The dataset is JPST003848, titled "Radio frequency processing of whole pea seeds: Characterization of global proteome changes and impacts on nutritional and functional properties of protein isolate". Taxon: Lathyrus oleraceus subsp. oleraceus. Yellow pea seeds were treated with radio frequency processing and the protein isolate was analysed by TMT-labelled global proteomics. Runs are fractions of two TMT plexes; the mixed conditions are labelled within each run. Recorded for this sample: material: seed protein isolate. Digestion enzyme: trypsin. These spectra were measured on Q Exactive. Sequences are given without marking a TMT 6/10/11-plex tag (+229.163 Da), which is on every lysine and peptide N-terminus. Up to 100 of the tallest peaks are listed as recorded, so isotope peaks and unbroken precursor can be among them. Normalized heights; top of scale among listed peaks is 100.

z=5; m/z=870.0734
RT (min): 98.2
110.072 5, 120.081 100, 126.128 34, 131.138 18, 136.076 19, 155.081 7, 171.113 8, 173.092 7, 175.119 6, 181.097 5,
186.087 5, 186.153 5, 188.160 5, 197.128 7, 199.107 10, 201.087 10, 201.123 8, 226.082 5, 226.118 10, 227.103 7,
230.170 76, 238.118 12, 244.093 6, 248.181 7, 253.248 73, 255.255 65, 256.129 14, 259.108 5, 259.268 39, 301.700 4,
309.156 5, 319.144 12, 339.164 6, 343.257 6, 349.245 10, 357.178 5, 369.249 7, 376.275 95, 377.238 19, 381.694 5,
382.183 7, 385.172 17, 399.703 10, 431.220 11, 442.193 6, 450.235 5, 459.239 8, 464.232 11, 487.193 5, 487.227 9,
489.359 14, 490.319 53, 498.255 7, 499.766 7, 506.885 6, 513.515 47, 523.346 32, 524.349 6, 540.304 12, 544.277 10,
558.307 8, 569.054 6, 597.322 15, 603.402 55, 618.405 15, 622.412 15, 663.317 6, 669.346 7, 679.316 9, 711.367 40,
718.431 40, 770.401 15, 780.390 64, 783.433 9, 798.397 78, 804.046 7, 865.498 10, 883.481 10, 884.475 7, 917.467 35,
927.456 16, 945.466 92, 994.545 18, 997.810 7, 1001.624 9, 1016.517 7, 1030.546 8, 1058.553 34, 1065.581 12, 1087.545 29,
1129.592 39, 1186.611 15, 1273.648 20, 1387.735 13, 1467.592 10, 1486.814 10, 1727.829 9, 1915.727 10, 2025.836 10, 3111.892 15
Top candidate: FYGNSFIAGPTGEIVSVADDKEEAVLIAEFDLNK 0.90
Modified residues: only the fixed ones; Elemental formula: C190[13C]12H312N41[15N]3O61; Error: +7.5 ppm; Share of listed intensity explained: 60%; Protein's organism: Pisum sativum; Order not shown by the fragments: P10-I27
Assigned peaks: 120.081 -> F immonium, 376.275 -> y1, 945.466 -> b6, 798.397 -> b5, 230.170 -> cleaved tag, 780.390 -> b5-H2O, 603.402 -> y3, 490.319 -> y2, 711.367 -> b4, 718.431 -> y4, 1129.592 -> b8, 917.467 -> a6, 1058.553 -> b7, 126.128 -> tag reporter, 136.076 -> Y immonium, 377.238 -> b1, 994.545 -> y6, 131.138 -> tag reporter, 385.172 -> int(PTGE), 927.456 -> b6-H2O, 1186.611 -> b9, 770.401 -> a5, 597.322 -> b3, 256.129 -> int(GPT), 238.118 -> int(GPT-H2O), 540.304 -> b2, 1065.581 -> y7, 226.118 -> int(AGP), 865.498 -> y5, 199.107 -> int(PT), 201.087 -> int(EA), 349.245 -> a1, 171.113 -> int(VA), 155.081 -> int(GP), 173.092 -> int(EA-CO), 498.255 -> int(PTGEI), 181.097 -> int(PT-H2O)